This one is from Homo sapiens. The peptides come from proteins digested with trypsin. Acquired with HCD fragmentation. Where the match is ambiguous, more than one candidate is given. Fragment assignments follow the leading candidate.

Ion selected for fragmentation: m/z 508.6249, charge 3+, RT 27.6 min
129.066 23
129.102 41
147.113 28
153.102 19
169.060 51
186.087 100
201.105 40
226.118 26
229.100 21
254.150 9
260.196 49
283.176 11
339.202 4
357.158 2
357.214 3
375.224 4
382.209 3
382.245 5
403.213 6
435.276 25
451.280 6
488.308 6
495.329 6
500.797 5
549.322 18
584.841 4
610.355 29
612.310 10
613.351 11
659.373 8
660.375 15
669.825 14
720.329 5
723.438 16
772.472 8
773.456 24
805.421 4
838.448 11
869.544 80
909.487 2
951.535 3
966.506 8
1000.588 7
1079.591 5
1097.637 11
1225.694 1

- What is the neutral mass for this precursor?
  By the relation M = (m/z − 1.00728) × 3, M is 1522.853 Da.

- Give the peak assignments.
  147.113 (y1 +K), 260.196 (y2 +I), 375.224 (y3 +D), 488.308 (y4 +I), 869.544 (y8), 435.276 (y8 2+), 1000.588 (y9 +M), 500.797 (y9 2+), 1097.637 (y10 +P), 549.322 (y10 2+), 584.841 (y11 2+ +A), 1225.694 (y12 +G), 613.351 (y12 2+), 186.087 (b2 +GQ), 129.102 (y1-H2O), 357.214 (y3-H2O), 169.060 (b2-NH3), 129.066 (int. GA), 201.105 (int. PM-CO), 226.118 (int. GAP), 229.100 (int. PM), 283.176 (int. PGK), 339.202 (int. IGAP), 357.158 (int. GAPM), 382.245 (int. PGKV), 495.329 (int. PGKVI), 610.355 (int. PGKVID)

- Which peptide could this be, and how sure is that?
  {"GQIGAPMPGKVIDIK": "99%"}